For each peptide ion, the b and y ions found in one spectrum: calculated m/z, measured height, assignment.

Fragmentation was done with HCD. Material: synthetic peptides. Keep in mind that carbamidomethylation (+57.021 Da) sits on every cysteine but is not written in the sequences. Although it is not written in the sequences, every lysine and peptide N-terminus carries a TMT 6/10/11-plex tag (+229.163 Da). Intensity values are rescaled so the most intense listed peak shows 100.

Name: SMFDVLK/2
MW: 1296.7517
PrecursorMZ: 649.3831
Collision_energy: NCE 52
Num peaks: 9
317.20 100 b1
376.28 39 y1
448.24 38 b2
489.36 16 y2
588.43 8 y3
595.31 13 b3
703.46 1 y4
710.34 87 b4
809.41 4 b5

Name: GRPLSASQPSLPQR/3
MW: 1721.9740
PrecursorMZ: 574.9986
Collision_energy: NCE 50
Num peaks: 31
175.12 100 y1
200.62 1 y3²⁺
222.15 7 b2²⁺
270.68 4 b3²⁺
287.19 14 b1
303.18 10 y2
327.22 4 b4²⁺
370.73 11 b5²⁺
400.23 60 y3
406.25 11 b6²⁺
443.29 18 b2
449.77 29 b7²⁺
513.31 16 y4
513.80 44 b8²⁺
540.35 4 b3
562.32 5 b9²⁺
600.35 29 y5
605.84 4 b10²⁺
653.43 3 b4
697.40 51 y6
740.46 4 b5
811.50 7 b6
825.46 4 y7
898.53 16 b7
912.49 7 y8
983.53 4 y9
1026.59 16 b8
1070.56 5 y10
1183.64 7 y11
1210.67 1 b10
1280.70 5 y12

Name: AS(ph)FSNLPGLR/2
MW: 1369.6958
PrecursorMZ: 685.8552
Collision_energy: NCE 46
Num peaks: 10
175.12 100 y1
288.20 7 y2
301.21 54 b1
345.22 4 y3
442.28 56 y4
555.36 12 y5
669.40 6 y6
756.44 7 y7
816.35 2 b5
903.50 4 y8

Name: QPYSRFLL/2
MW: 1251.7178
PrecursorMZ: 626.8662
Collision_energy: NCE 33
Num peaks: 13
132.10 3 y1
245.19 7 y2
358.23 100 b1
431.24 30 b5²⁺
448.26 2 y7²⁺
455.28 2 b2
504.78 12 b6²⁺
561.32 26 b7²⁺
618.34 35 b3
635.39 3 y5
705.38 4 b4
798.45 2 y6
895.50 72 y7